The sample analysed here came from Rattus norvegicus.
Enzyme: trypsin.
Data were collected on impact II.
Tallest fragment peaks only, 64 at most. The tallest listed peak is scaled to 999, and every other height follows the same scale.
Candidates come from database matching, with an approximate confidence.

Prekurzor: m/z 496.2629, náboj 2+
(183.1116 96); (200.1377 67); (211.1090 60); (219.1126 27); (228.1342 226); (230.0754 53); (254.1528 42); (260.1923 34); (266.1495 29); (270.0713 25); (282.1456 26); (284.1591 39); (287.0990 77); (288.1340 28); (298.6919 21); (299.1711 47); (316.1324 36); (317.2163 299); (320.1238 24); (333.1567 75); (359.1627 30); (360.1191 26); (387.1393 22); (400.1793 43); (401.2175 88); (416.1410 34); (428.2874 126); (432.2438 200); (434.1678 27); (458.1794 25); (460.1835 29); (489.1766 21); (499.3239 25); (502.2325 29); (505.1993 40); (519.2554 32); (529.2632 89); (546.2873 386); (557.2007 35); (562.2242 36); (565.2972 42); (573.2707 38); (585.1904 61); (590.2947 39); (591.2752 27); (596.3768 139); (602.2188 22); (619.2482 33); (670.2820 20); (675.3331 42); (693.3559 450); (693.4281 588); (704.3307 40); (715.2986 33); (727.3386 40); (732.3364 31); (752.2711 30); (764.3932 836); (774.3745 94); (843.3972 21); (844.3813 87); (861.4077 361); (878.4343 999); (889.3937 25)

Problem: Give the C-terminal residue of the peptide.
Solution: Residue: lysine (K).

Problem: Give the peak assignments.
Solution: [(200.1377, "a2"), (211.1090, "b2-NH3"), (219.1126, "int AF"), (228.1342, "b2"), (230.0754, "int ND"), (282.1456, "b3-NH3"), (287.0990, "int NDG"), (299.1711, "b3"), (317.2163, "y3"), (333.1567, "int NAF"), (400.1793, "int NDGL"), (432.2438, "y4"), (434.1678, "int FNDG"), (529.2632, "y5-NH3"), (546.2873, "y5"), (693.3559, "y6"), (704.3307, "a7"), (715.2986, "b7-NH3"), (732.3364, "b7"), (764.3932, "y7"), (861.4077, "y8-NH3"), (878.4343, "y8")]

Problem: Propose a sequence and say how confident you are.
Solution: INAFNDGLK
Match probability: 0.99

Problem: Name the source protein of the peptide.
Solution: Hemoglobin subunit beta-2 (P11517), residues 69 to 77 (not unique: other genes encoding it, 2).